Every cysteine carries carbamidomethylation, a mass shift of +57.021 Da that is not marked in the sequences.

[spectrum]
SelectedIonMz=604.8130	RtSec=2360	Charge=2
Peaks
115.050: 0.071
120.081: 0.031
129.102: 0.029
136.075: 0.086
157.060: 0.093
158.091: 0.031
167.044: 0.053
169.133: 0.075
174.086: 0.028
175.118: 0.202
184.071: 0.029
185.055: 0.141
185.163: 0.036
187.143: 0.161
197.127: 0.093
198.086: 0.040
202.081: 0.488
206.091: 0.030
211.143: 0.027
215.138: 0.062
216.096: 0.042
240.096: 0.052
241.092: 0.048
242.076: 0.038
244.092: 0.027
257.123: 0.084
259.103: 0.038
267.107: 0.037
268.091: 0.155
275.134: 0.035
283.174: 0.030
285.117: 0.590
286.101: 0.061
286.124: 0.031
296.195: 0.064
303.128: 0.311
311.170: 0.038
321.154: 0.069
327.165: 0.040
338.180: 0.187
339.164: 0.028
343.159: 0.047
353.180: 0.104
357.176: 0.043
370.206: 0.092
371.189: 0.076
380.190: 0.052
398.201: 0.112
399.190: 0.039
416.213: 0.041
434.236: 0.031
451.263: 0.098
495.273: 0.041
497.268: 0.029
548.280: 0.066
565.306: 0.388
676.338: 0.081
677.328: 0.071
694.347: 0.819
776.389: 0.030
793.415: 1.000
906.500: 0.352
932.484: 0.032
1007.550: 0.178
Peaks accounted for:
y1+ 175.118
y2+ 338.180
y3+ 451.263
y4+ 565.306
y5+ 694.347
y6+ 793.415
y7+ 906.500
y8+ 1007.550
b2+ 202.081
b3+ 303.128
b4+ 416.213
y1-NH3+ 158.091
y2-NH3+ 321.154
y3-NH3+ 434.236
y4-NH3+ 548.280
y5-H2O+ 676.338
y5-NH3++ 339.164
y6-NH3+ 776.389
y8-H2O++ 495.273
b2-H2O+ 184.071
b2-NH3+ 185.055
b3-H2O+ 285.117
b3-NH3+ 286.101
b4-H2O+ 398.201
b5-H2O+ 497.268
a2+ 174.086
a3+ 275.134
TL-CO internal 187.143
TL-H2O internal 197.127
NT-H2O internal 198.086
TL internal 215.138
NT internal 216.096
EN internal 244.092
VEN internal 343.159
ENL internal 357.176
imm(Y) 136.075
Hits:
* SNTLVENLYR	0.99
Mods: none; Elemental formula: C52H85N15O18; Calculated mass: 1207.6197 Da; Error: -6.8 ppm; Share of listed intensity explained: 80%; Bond coverage: 8 of 9; Measured neutral mass: 1207.611 Da; Order taken from the database: S1-N2

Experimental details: Sample from Homo sapiens. Fragmentation = HCD.